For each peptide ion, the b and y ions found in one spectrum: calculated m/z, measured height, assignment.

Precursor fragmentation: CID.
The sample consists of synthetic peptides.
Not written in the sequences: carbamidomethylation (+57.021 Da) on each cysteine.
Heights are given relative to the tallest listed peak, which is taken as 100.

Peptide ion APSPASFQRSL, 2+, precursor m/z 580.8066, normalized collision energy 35
peak 169.097 I=4 b2
peak 219.134 I=4 y2
peak 256.129 I=24 b3
peak 353.182 I=4 b4
peak 375.235 I=13 y3
peak 404.719 I=2 y7(2+)
peak 424.219 I=5 b5
peak 453.246 I=100 y8(2+)
peak 471.743 I=8 b9(2+)
peak 496.762 I=74 y9(2+)
peak 503.294 I=17 y4
peak 511.251 I=3 b6
peak 515.259 I=19 b10(2+)
peak 545.288 I=59 y10(2+)
peak 650.362 I=22 y5
peak 658.320 I=3 b7
peak 737.394 I=54 y6
peak 786.378 I=4 b8
peak 808.431 I=14 y7
peak 905.484 I=85 y8
peak 942.479 I=6 b9
peak 992.516 I=39 y9

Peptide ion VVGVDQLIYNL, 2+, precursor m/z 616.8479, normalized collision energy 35
peak 199.144 I=3 b2
peak 246.145 I=16 y2
peak 256.166 I=1 b3
peak 355.234 I=5 b4
peak 409.208 I=43 y3
peak 470.261 I=6 b5
peak 522.292 I=17 y4
peak 598.320 I=41 b6
peak 635.376 I=15 y5
peak 711.404 I=19 b7
peak 763.435 I=4 y6
peak 824.488 I=100 b8
peak 878.462 I=7 y7
peak 987.551 I=42 b9
peak 1034.552 I=4 y9
peak 1101.594 I=18 b10

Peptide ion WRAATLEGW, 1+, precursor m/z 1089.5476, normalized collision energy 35
peak 343.188 I=5 b2
peak 414.225 I=2 b3
peak 485.262 I=3 b4
peak 586.310 I=2 b5
peak 605.293 I=2 y5
peak 699.394 I=11 b6
peak 747.367 I=2 y7
peak 828.436 I=100 b7
peak 885.458 I=19 b8
peak 903.468 I=99 y8

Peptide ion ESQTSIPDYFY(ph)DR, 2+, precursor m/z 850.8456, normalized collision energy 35
peak 446.188 I=1 b4
peak 479.671 I=2 y6(2+)
peak 533.220 I=5 b5
peak 628.255 I=26 y9(2+)
peak 646.304 I=12 b6
peak 680.244 I=5 y4
peak 743.357 I=2 b7
peak 786.324 I=2 y12(2+)
peak 843.307 I=4 y5
peak 958.334 I=2 y6
peak 1021.447 I=2 b9
peak 1055.387 I=100 y7
peak 1168.471 I=9 y8
peak 1255.503 I=5 y9
peak 1356.551 I=2 y10

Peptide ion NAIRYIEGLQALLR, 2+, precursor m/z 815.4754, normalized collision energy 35
peak 288.203 I=2 y2
peak 299.171 I=7 b3
peak 401.287 I=3 y3
peak 455.272 I=20 b4
peak 459.246 I=1 b8(2+)
peak 472.324 I=5 y4
peak 506.811 I=1 y9(2+)
peak 515.788 I=2 b9(2+)
peak 579.817 I=5 b10(2+)
peak 600.383 I=9 y5
peak 615.336 I=17 b11(2+)
peak 618.336 I=6 b5
peak 666.393 I=6 y11(2+)
peak 671.878 I=3 b12(2+)
peak 713.467 I=7 y6
peak 722.935 I=5 y12(2+)
peak 728.420 I=2 b13(2+)
peak 731.420 I=12 b6
peak 758.454 I=7 y13(2+)
peak 770.488 I=100 y7
peak 860.462 I=70 b7
peak 899.531 I=31 y8
peak 917.484 I=11 b8
peak 1012.615 I=34 y9
peak 1030.568 I=15 b9
peak 1158.627 I=15 b10
peak 1175.678 I=62 y10
peak 1229.664 I=16 b11
peak 1331.779 I=1 y11
peak 1342.748 I=17 b12
peak 1455.832 I=26 b13

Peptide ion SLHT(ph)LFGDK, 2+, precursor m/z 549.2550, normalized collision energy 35
peak 201.123 I=2 b2
peak 262.140 I=1 y2
peak 319.161 I=9 y3
peak 338.182 I=6 b3
peak 418.689 I=2 b7(2+)
peak 449.197 I=100 y7(2+)
peak 466.230 I=13 y4
peak 505.739 I=6 y8(2+)
peak 519.196 I=5 b4
peak 579.314 I=8 y5
peak 632.280 I=4 b5
peak 760.328 I=9 y6
peak 779.349 I=4 b6
peak 836.370 I=2 b7
peak 897.387 I=8 y7
peak 951.397 I=5 b8

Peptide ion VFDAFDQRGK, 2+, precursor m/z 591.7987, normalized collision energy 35
peak 204.134 I=3 y2
peak 247.144 I=14 b2
peak 360.235 I=14 y3
peak 362.171 I=40 b3
peak 375.698 I=8 y6(2+)
peak 411.217 I=61 y7(2+)
peak 433.208 I=16 b4
peak 468.730 I=90 y8(2+)
peak 488.294 I=100 y4
peak 518.746 I=3 b9(2+)
peak 542.265 I=83 y9(2+)
peak 580.277 I=8 b5
peak 603.321 I=37 y5
peak 695.304 I=31 b6
peak 750.389 I=60 y6
peak 821.426 I=50 y7
peak 823.362 I=3 b7
peak 936.453 I=72 y8
peak 979.463 I=7 b8
peak 1036.485 I=6 b9
peak 1083.522 I=3 y9

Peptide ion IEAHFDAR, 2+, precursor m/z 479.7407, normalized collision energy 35
peak 175.119 I=4 y1
peak 243.134 I=100 b2
peak 246.156 I=39 y2
peak 314.171 I=2 b3
peak 323.159 I=5 y5(2+)
peak 357.166 I=2 b6(2+)
peak 358.677 I=21 y6(2+)
peak 361.183 I=3 y3
peak 423.199 I=11 y7(2+)
peak 451.230 I=7 b4
peak 508.251 I=8 y4
peak 598.298 I=2 b5
peak 645.310 I=7 y5
peak 713.325 I=41 b6
peak 716.347 I=16 y6
peak 845.390 I=2 y7